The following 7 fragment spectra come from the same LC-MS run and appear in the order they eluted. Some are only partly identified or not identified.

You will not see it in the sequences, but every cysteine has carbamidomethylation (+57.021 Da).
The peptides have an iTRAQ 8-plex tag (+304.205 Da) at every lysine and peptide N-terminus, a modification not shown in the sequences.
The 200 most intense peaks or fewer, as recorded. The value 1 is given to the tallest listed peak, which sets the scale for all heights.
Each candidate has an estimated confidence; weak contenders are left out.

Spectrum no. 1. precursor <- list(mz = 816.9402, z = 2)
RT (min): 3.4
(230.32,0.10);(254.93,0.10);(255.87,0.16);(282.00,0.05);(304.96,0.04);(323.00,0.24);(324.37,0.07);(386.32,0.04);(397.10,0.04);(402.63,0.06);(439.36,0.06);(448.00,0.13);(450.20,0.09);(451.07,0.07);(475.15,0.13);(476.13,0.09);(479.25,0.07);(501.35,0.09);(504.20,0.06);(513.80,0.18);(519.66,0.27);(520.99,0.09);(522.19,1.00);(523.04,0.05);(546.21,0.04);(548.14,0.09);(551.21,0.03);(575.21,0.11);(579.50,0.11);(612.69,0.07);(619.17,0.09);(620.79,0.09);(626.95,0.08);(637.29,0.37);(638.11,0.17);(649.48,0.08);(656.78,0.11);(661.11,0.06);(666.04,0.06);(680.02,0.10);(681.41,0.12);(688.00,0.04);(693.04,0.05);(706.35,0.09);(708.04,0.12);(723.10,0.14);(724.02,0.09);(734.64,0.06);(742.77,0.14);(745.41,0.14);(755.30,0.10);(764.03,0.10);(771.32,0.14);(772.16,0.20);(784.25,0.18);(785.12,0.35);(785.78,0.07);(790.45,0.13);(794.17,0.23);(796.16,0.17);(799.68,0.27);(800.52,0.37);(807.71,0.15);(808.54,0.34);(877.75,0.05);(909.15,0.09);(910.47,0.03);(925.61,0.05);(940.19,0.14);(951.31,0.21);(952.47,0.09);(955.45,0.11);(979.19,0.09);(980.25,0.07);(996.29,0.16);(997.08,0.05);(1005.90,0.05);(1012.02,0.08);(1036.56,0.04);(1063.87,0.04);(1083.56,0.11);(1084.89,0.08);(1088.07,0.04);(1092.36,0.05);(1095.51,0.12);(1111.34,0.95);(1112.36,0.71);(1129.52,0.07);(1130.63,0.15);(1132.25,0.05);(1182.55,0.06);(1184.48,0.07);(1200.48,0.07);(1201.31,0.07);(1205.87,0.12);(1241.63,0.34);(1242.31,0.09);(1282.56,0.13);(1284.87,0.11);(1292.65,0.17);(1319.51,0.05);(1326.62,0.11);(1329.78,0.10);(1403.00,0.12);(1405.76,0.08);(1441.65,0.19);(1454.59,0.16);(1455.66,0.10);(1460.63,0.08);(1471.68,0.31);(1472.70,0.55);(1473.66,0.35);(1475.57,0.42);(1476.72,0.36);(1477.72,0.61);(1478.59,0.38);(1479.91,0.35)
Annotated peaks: b2+ (479.25); y2-H2O+ (504.20); y2+ or a3+ (522.19); b4-H2O+ (619.17); y3+ or b4+ (637.29); b5-H2O+ (706.35); precursor-H2O++ (807.71); b8+ or y7+ (996.29); y8+ (1083.56); b9+ (1111.34); b9+ M+1 (1112.36); b10+ (1182.55); y10+ (1241.63)
Suggested sequence: SSASSNSADAK
Conf.: 80%

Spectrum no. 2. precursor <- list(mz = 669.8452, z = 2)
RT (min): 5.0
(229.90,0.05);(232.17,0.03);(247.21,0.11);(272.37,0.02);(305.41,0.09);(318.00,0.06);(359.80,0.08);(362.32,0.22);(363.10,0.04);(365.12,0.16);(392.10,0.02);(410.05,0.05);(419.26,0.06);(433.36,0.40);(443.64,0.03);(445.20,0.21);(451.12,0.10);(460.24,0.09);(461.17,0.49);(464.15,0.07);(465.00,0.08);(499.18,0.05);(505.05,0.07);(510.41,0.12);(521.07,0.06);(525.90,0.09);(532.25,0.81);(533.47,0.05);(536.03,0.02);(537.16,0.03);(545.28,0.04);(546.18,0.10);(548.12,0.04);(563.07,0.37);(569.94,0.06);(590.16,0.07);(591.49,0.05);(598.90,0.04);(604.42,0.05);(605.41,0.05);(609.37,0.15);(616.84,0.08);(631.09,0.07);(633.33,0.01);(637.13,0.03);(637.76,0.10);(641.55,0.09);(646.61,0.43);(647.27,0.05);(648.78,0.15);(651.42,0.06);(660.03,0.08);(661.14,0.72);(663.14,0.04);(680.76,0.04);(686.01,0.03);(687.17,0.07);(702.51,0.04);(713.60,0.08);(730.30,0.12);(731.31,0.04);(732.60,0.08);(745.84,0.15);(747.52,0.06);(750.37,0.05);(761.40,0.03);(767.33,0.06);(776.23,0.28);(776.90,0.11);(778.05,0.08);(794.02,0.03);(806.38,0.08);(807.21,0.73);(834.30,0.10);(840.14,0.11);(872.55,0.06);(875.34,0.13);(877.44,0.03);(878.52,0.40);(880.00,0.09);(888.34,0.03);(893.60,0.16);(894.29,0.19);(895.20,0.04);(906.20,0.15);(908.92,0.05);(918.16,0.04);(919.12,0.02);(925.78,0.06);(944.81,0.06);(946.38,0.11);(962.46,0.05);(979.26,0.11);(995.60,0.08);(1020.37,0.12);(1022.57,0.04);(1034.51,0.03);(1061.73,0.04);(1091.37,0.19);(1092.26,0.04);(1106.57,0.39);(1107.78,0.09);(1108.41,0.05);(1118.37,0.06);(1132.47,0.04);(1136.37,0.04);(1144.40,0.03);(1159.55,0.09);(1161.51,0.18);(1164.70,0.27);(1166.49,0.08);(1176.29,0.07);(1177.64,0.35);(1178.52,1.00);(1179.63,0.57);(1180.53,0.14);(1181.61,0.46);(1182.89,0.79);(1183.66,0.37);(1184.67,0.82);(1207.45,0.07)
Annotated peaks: none made
Suggested sequence: not identified

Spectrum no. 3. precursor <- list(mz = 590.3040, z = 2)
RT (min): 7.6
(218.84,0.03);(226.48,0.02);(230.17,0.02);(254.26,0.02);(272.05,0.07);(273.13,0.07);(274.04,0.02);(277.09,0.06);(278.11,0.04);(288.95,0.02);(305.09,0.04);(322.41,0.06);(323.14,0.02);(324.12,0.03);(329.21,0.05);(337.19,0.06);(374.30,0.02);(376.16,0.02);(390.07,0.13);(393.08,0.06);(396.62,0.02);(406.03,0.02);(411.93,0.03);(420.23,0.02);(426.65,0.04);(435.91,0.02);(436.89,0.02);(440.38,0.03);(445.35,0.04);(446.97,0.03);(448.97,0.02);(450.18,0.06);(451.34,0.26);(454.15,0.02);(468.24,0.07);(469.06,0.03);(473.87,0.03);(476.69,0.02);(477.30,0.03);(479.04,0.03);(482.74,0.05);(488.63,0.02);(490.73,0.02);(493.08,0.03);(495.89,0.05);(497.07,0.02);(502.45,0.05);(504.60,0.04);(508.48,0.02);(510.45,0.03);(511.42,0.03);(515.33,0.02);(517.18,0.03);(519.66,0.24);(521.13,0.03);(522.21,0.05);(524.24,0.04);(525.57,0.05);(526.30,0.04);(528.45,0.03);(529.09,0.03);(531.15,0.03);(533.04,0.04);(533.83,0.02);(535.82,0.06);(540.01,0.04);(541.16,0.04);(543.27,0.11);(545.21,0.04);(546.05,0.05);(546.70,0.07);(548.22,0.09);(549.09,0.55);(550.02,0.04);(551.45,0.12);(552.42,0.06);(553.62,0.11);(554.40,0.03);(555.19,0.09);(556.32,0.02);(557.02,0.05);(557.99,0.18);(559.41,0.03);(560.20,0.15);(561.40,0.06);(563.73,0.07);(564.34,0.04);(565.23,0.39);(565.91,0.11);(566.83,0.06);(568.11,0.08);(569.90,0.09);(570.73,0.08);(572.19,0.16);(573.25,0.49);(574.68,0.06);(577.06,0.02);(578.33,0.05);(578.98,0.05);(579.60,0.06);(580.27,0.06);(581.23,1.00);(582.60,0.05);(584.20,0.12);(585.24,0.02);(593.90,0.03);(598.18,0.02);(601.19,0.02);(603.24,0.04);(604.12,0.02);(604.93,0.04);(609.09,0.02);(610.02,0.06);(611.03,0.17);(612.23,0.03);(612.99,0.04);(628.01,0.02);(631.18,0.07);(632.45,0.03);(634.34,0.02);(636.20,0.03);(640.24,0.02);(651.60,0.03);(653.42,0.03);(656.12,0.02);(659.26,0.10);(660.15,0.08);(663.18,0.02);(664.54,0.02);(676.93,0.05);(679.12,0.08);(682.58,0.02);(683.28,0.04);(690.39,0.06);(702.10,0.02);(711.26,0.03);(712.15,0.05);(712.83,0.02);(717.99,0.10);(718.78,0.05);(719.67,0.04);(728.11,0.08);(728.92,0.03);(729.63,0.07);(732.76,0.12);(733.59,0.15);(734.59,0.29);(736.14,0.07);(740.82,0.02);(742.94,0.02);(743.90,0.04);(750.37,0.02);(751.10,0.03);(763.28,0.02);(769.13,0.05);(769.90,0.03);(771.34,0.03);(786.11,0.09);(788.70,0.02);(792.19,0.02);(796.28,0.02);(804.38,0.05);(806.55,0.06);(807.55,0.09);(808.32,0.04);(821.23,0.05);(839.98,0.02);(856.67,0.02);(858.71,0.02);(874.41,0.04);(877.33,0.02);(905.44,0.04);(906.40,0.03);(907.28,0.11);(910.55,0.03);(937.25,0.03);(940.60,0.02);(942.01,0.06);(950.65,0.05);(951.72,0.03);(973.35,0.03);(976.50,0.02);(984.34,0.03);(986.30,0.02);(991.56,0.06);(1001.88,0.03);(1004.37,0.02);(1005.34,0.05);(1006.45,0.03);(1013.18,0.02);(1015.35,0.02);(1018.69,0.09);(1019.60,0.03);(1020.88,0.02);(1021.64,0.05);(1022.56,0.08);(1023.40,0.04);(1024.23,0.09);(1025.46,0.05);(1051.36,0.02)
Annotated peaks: none made
Suggested sequence: none found

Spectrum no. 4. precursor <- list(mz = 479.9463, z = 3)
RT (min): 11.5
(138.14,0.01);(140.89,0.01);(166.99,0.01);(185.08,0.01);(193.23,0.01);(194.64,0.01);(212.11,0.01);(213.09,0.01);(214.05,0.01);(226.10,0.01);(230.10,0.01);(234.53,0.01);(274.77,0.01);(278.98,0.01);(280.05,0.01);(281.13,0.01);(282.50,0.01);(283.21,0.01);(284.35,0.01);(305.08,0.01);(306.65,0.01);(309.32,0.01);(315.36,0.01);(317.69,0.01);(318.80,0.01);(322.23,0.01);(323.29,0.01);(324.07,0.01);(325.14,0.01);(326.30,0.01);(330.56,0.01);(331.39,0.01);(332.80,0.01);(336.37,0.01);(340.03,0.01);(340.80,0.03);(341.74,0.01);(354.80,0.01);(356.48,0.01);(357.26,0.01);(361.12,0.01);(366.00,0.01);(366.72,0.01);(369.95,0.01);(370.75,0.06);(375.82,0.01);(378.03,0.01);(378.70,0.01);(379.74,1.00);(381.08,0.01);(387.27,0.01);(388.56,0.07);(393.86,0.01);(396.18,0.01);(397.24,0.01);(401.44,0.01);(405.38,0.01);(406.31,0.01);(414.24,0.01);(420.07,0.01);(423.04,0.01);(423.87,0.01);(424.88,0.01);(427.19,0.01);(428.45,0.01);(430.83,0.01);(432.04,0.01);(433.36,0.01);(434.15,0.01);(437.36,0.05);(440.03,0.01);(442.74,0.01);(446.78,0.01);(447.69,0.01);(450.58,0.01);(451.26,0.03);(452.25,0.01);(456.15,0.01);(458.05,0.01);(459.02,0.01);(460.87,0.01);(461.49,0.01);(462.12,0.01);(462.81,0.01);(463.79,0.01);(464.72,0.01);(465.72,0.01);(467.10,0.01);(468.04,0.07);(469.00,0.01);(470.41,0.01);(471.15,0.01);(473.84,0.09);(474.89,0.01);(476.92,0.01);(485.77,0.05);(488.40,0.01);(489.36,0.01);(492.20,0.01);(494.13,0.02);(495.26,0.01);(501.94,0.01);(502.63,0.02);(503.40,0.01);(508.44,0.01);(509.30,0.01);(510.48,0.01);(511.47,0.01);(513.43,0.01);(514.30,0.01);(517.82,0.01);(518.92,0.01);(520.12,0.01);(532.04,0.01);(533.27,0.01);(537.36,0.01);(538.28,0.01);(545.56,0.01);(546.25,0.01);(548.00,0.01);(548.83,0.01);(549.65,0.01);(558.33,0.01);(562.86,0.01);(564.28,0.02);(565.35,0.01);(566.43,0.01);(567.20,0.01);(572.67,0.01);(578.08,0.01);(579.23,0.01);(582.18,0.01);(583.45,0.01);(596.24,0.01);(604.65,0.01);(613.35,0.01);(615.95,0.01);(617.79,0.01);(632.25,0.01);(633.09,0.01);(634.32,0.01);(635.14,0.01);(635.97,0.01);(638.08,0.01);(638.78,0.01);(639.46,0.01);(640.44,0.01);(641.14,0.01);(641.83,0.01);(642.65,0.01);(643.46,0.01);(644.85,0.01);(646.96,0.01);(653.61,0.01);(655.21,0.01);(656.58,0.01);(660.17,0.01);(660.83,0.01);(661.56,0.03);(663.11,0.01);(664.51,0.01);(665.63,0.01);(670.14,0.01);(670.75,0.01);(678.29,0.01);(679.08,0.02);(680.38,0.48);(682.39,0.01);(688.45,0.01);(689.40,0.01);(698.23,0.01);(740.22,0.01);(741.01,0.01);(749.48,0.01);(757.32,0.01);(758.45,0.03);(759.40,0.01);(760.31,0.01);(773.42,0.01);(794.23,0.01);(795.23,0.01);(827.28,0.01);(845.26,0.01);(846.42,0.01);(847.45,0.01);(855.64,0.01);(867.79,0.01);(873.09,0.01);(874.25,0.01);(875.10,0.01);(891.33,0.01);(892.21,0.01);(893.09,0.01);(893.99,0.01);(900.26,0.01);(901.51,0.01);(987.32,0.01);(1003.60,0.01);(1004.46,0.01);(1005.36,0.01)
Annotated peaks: none made
Suggested sequence: none found

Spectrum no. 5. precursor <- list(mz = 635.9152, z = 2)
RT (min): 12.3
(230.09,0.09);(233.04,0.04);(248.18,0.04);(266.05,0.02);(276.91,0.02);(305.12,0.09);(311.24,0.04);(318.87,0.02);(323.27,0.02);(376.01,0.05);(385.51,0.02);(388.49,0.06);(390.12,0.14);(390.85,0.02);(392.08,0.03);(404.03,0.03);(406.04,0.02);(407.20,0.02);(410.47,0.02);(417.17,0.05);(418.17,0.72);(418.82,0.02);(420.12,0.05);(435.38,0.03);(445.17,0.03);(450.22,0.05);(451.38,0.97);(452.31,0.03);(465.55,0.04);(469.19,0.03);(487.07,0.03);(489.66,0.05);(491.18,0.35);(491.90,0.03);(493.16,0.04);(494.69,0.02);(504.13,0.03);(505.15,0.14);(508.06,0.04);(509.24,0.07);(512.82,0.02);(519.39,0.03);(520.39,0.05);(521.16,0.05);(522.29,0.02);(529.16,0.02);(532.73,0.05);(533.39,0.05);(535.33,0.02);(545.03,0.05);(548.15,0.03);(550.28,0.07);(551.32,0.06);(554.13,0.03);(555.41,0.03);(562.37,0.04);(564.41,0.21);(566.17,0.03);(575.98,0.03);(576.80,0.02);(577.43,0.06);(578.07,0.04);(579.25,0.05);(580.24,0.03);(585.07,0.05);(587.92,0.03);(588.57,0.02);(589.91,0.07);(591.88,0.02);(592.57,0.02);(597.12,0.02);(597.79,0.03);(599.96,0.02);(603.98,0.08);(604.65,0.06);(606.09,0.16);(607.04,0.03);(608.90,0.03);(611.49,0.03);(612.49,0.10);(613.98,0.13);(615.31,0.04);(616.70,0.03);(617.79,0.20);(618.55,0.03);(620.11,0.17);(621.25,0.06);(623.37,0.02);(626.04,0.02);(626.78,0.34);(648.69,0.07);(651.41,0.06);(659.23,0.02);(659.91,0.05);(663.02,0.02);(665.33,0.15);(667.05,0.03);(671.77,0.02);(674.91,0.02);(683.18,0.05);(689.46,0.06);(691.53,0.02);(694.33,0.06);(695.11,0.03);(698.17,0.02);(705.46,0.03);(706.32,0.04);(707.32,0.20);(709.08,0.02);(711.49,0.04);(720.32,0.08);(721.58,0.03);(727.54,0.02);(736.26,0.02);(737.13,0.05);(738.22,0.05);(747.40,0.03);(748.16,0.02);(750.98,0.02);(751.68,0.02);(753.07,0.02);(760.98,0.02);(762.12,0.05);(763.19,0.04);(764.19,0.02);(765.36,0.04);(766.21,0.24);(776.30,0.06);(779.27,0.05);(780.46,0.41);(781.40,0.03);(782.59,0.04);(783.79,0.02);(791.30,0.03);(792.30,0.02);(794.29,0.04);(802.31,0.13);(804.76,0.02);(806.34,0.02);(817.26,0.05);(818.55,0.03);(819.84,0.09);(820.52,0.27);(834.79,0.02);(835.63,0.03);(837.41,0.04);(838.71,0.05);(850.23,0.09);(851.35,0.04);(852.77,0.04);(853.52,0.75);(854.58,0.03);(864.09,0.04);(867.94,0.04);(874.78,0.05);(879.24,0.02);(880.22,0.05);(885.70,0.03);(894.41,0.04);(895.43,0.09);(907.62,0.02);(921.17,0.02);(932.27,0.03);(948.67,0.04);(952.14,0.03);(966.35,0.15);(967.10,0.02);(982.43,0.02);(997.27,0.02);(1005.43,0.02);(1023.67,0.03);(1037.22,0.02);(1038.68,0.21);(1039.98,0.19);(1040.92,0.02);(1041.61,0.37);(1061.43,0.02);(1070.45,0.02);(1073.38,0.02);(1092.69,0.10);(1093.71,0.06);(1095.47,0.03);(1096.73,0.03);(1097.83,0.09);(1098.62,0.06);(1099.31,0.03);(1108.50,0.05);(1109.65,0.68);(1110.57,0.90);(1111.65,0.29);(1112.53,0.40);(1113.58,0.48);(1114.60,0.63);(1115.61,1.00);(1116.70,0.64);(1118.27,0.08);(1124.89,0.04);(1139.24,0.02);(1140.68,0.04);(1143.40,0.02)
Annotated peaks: none made
Suggested sequence: none found

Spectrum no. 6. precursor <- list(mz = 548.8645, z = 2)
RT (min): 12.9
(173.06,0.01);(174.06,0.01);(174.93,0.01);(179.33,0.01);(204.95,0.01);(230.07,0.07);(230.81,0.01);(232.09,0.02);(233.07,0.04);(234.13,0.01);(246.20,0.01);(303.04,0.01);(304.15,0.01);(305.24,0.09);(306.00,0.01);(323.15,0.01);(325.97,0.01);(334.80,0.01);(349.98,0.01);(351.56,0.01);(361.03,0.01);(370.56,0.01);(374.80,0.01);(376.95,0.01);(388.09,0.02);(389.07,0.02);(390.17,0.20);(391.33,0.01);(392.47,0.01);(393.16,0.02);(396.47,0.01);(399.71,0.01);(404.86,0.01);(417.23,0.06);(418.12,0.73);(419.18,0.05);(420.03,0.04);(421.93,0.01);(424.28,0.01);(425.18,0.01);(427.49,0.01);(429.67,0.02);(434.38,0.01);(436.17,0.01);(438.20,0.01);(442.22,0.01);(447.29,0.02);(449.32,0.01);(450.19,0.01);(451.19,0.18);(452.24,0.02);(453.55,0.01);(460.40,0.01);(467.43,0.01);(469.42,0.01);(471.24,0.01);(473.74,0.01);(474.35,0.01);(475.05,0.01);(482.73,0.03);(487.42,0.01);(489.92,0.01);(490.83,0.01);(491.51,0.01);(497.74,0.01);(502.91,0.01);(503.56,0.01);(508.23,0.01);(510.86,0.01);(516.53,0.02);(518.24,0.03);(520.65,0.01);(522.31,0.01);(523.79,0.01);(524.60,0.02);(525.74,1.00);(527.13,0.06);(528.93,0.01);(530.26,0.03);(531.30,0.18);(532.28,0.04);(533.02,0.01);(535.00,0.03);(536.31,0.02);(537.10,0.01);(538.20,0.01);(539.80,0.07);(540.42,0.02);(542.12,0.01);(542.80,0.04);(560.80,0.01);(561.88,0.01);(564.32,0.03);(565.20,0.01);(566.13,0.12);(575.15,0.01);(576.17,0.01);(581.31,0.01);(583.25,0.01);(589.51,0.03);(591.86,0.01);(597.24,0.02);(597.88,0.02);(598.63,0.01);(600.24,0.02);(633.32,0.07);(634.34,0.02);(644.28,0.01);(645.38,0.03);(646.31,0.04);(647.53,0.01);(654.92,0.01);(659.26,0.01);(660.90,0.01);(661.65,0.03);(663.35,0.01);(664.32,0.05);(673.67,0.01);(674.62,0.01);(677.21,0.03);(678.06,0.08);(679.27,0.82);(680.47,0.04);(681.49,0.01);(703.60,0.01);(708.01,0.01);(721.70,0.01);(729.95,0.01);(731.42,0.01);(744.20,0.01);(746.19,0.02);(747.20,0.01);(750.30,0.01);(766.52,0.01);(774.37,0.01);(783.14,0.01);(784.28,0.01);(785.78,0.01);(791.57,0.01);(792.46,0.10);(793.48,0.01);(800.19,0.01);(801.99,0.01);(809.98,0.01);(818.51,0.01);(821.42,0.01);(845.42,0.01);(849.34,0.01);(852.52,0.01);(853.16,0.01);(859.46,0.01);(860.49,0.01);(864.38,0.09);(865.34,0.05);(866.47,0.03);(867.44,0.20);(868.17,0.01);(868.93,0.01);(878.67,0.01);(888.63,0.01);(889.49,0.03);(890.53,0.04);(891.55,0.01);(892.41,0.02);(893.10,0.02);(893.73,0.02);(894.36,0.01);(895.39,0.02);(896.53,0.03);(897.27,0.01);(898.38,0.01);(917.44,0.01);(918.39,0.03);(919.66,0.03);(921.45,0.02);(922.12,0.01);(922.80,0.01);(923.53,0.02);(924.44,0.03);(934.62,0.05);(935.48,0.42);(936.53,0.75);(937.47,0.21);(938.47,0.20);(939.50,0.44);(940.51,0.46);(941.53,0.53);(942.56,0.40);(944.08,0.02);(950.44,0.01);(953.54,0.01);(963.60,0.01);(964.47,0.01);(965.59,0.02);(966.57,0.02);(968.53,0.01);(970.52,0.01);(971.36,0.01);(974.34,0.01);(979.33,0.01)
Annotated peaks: none made
Suggested sequence: unknown

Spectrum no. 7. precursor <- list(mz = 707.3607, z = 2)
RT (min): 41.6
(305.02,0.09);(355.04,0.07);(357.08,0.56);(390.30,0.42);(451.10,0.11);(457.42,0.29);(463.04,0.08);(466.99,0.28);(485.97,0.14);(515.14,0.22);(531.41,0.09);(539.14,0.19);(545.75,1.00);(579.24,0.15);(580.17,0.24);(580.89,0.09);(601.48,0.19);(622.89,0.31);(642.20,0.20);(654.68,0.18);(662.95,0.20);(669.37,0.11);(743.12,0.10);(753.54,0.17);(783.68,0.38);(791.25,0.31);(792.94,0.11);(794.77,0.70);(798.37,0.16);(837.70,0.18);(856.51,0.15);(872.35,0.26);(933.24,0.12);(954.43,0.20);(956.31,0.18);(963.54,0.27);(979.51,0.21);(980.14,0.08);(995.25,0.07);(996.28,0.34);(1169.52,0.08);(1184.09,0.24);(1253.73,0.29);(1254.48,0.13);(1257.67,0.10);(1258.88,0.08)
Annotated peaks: none made
Suggested sequence: no peptide assigned

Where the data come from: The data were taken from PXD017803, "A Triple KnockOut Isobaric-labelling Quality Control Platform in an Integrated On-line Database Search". The sample derives from Saccharomyces cerevisiae. Enzymatic digestion was performed using trypsin. Fragmentation used: CID. Fragments were measured at unit resolution, so match them within 0.5 m/z.